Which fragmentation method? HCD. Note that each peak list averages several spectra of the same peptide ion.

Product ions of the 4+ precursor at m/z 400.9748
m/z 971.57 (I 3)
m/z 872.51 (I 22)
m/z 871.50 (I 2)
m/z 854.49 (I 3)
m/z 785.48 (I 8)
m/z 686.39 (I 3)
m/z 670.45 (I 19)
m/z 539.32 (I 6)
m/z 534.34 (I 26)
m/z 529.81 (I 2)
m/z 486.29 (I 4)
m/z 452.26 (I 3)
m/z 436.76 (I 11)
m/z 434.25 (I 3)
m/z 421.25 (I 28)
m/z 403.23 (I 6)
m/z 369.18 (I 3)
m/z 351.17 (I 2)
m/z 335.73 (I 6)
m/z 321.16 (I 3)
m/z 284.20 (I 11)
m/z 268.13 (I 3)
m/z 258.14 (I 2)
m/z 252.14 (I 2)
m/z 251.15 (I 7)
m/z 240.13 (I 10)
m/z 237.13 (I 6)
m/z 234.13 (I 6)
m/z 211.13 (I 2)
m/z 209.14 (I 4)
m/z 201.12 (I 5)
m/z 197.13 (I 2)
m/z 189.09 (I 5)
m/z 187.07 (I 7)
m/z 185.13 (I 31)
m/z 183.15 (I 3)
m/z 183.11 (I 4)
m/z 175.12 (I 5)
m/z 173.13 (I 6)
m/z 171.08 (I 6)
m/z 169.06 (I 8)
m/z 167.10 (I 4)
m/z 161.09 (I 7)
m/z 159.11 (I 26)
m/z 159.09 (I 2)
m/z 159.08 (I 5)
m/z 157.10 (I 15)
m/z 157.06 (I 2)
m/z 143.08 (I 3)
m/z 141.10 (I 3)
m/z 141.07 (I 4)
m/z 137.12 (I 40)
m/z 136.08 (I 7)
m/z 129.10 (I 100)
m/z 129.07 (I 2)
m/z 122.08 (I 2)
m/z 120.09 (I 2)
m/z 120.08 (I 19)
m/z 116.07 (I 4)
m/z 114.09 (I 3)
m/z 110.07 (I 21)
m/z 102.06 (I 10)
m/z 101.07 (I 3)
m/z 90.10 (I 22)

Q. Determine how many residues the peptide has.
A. Residue count: 15.

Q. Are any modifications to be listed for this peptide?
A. Yes. The peptide carries the following: a heavy SILAC label on K11 and a heavy SILAC label on R15.

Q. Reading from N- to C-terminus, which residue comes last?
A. The residue is arginine (R).

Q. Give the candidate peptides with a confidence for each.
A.
1. GVEGVTSVSDK[Label:13C(6)15N(2)]LHVR[Label:13C(6)15N(4)] (0.99)

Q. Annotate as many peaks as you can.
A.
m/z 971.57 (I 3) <y8>
m/z 872.51 (I 22) <y7>
m/z 871.50 (I 2) <?>
m/z 854.49 (I 3) <?>
m/z 785.48 (I 8) <y6>
m/z 686.39 (I 3) <?>
m/z 670.45 (I 19) <y5>
m/z 539.32 (I 6) <?>
m/z 534.34 (I 26) <y4>
m/z 529.81 (I 2) <y9++>
m/z 486.29 (I 4) <y8++>
m/z 452.26 (I 3) <internal SDK[Label:13C(6)15N(2)]L>
m/z 436.76 (I 11) <y7++>
m/z 434.25 (I 3) <?>
m/z 421.25 (I 28) <y3>
m/z 403.23 (I 6) <?>
m/z 369.18 (I 3) <?>
m/z 351.17 (I 2) <?>
m/z 335.73 (I 6) <y5++>
m/z 321.16 (I 3) <?>
m/z 284.20 (I 11) <y2>
m/z 268.13 (I 3) <b3-H2O>
m/z 258.14 (I 2) <a3>
m/z 252.14 (I 2) <internal DK[Label:13C(6)15N(2)]>
m/z 251.15 (I 7) <internal LH>
m/z 240.13 (I 10) <?>
m/z 237.13 (I 6) <internal HV>
m/z 234.13 (I 6) <?>
m/z 211.13 (I 2) <y3++>
m/z 209.14 (I 4) <internal HV-CO>
m/z 201.12 (I 5) <internal VT>
m/z 197.13 (I 2) <?>
m/z 189.09 (I 5) <internal TS>
m/z 187.07 (I 7) <internal EG>
m/z 185.13 (I 31) <y1>
m/z 183.15 (I 3) <?>
m/z 183.11 (I 4) <internal VT-H2O>
m/z 175.12 (I 5) <?>
m/z 173.13 (I 6) <internal VT-CO>
m/z 171.08 (I 6) <internal TS-H2O>
m/z 169.06 (I 8) <internal EG-H2O>
m/z 167.10 (I 4) <?>
m/z 161.09 (I 7) <internal TS-CO>
m/z 159.11 (I 26) <?>
m/z 159.09 (I 2) <?>
m/z 159.08 (I 5) <internal EG-CO>
m/z 157.10 (I 15) <b2>
m/z 157.06 (I 2) <?>
m/z 143.08 (I 3) <?>
m/z 141.10 (I 3) <?>
m/z 141.07 (I 4) <?>
m/z 137.12 (I 40) <?>
m/z 136.08 (I 7) <?>
m/z 129.10 (I 100) <a2>
m/z 129.07 (I 2) <?>
m/z 122.08 (I 2) <?>
m/z 120.09 (I 2) <?>
m/z 120.08 (I 19) <?>
m/z 116.07 (I 4) <?>
m/z 114.09 (I 3) <?>
m/z 110.07 (I 21) <H immonium>
m/z 102.06 (I 10) <E immonium>
m/z 101.07 (I 3) <?>
m/z 90.10 (I 22) <?>